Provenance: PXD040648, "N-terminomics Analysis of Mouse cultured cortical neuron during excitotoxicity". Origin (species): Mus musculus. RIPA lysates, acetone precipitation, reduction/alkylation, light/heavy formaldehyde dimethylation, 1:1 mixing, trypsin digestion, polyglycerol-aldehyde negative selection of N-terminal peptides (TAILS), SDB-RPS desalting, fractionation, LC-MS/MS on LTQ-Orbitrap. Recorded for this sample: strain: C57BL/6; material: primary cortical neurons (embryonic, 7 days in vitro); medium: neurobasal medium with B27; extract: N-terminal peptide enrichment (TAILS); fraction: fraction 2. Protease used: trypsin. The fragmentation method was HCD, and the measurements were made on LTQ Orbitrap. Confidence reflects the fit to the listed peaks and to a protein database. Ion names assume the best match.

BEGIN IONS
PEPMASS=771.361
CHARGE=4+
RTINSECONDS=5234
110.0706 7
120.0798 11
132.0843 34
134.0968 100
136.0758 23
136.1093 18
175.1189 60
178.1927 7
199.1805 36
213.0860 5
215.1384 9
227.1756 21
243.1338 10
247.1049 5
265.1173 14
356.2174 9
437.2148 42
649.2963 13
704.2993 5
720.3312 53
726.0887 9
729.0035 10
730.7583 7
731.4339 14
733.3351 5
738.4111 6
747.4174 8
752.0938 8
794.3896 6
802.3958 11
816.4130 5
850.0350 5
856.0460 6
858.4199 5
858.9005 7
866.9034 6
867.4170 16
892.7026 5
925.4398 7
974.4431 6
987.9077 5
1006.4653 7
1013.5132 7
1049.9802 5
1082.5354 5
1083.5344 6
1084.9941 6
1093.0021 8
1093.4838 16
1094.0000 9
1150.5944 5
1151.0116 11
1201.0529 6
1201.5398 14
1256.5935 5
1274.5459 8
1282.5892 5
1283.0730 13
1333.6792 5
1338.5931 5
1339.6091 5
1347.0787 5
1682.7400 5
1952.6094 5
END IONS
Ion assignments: 175.1189 is y1 +R, 437.2148 is y3 +FD, 649.2963 is y5 +PD, 720.3312 is y6 +A, 802.3958 is y13++, 866.9034 is y14++ +E, 1093.0021 is y18++, 729.0035 is y18+++, 1201.0529 is y20++ +TD, 1347.0787 is y22++ +EY, 858.4199 is y14-NH3++, 1338.5931 is y22-NH3++, 136.1093 is a1, 356.2174 is LLE internal, 120.0798 is immonium F, 136.0758 is immonium Y
First choice: [Dimethyl:2H(4)]-MLLEYTDSSYDEK[Dimethyl:2H(4)]RYTMGDAPDFDR
Match confidence: about even, 40%
Could also be: something else - about even, 60%